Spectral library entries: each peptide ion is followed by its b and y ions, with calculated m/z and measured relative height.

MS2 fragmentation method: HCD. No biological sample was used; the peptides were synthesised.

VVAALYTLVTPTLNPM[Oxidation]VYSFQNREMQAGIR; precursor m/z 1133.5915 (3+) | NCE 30
175.119 (31) = y(1)
199.144 (29) = b(2)
270.181 (67) = b(3)
338.184 (36) = y(6)²⁺
341.218 (61) = b(4)
345.224 (5) = y(3)
416.262 (5) = y(4)
454.302 (37) = b(5)
544.320 (8) = y(5)
617.366 (12) = b(6)
718.413 (16) = b(7)
831.497 (11) = b(8)
930.566 (5) = b(9)
971.967 (7) = y(16)²⁺
1028.988 (9) = y(17)²⁺
1085.530 (7) = y(18)²⁺
1136.054 (4) = y(19)²⁺
1184.580 (100) = y(20)²⁺
1235.104 (65) = y(21)²⁺
1284.639 (66) = y(22)²⁺
1341.181 (35) = y(23)²⁺
1391.704 (29) = y(24)²⁺
1456.841 (4) = b(14)
1473.236 (21) = y(25)²⁺

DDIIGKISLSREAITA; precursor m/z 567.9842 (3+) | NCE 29
191.103 (100) = y(2)
231.061 (21) = b(2)
304.187 (3) = y(3)
344.145 (68) = b(3)
457.229 (18) = b(4)
594.851 (3) = y(11)²⁺
599.843 (5) = b(11)²⁺
623.362 (24) = y(12)²⁺
642.346 (5) = b(6)
660.367 (3) = y(6)
664.364 (39) = b(12)²⁺
679.904 (39) = y(13)²⁺
699.883 (96) = b(13)²⁺
736.446 (21) = y(14)²⁺
747.400 (20) = y(7)
755.430 (7) = b(7)
756.425 (90) = b(14)²⁺
806.949 (37) = b(15)²⁺
842.462 (4) = b(8)
860.484 (6) = y(8)
947.516 (11) = y(9)
1060.600 (6) = y(10)
1398.759 (3) = b(13)

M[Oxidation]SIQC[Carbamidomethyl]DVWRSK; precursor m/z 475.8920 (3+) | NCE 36
147.113 (6) = y(1)
234.145 (9) = y(2)
235.075 (13) = b(2)
288.666 (5) = y(4)²⁺
338.200 (10) = y(5)²⁺
348.159 (13) = b(3)
390.246 (29) = y(3)
395.714 (5) = y(6)²⁺
475.729 (16) = y(7)²⁺
539.759 (7) = y(8)²⁺
576.325 (100) = y(4)
596.301 (3) = y(9)²⁺
639.817 (1) = y(10)²⁺
675.394 (40) = y(5)
790.421 (35) = y(6)
950.451 (37) = y(7)
1078.510 (9) = y(8)

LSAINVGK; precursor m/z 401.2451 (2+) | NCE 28
147.113 (7) = y(1)
201.123 (28) = b(2)
204.134 (10) = y(2)
272.160 (3) = b(3)
301.187 (2) = y(6)²⁺
303.203 (9) = y(3)
417.246 (20) = y(4)
530.330 (19) = y(5)
601.367 (70) = y(6)
688.399 (100) = y(7)